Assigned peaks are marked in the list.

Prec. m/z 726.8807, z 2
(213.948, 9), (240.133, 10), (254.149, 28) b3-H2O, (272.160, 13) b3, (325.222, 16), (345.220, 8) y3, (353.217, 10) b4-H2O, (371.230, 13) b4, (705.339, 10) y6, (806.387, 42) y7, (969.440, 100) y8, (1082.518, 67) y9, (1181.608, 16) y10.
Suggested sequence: LGTVLYTC(+57.02)AEGLR
Reliability: 0.99
Modified residues: carbamidomethylation on C8 | Calculated monoisotopic mass: 1451.7443 Da | Mass error: +1.8 ppm | Matched intensity: 90% | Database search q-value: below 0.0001

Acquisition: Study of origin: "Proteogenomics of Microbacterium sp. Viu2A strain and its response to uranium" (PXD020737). The sample derives from Microbacterium sp. Conditions of this sample: strain: Viu2A. Digestion was done with trypsin. Instrument = Q Exactive HF.